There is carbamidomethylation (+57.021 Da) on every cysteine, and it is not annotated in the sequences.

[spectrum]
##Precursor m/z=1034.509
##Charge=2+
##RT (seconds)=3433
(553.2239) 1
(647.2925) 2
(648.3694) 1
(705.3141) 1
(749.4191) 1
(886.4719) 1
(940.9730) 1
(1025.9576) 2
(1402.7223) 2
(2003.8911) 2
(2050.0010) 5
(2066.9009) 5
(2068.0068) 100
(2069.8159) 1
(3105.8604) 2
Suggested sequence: TSGSGYIGPFNTHTPLQYK
Probability: 90%
Formula: C94H138N24O29
Monoisotopic mass: 2067.0062 Da
Intensity explained: 84%
Measured neutral mass: 2067.003 Da
Order not shown by the fragments: T1-Y6, G8-T12, P15-K19
Assignments: y5 = 648.3694; y6 = 749.4191; y7 = 886.4719; y12 = 1402.7223; b6 = 553.2239; b8-H2O = 705.3141; prec = 2068.0068

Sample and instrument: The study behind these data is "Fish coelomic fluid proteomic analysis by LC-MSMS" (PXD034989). The protease here was trypsin. Analysis was carried out on timsTOF Pro.